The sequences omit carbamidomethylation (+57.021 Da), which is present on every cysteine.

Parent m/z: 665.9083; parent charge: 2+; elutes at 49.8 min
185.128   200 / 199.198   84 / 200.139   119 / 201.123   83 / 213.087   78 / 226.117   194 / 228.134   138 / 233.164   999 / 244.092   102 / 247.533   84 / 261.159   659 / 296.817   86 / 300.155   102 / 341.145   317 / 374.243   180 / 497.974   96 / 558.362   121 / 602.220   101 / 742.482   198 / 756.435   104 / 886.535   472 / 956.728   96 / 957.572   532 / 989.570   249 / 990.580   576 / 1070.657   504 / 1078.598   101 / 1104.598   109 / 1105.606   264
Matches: {"FILAGSALNLLAK": 0.90}
Modified residues: none
Molecular formula: C63H107N15O16
Intensity explained: 61%
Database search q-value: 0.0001
Source protein: Aconitate hydratase, mitochondrial (CTHT_0062780, G0SE79)
Location: 795-807
Peak assignments: 233.16 (a2); 261.16 (b2); 957.57 (y10); 1070.66 (y11); 886.54 (y9); 185.13 (internal LA); 742.48 (y7); 374.24 (b3); 228.13 (internal LN); 558.36 (y5); 200.14 (y2-H2O); 201.12 (y2-NH3)

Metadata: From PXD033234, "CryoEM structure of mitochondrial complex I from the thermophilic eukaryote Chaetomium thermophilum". The biological material was derived from Thermochaetoides thermophila. The sample: material: purified mitochondrial complex I. Proteolytic enzyme: trypsin. Data were collected with HCD fragmentation on Orbitrap Fusion Lumos.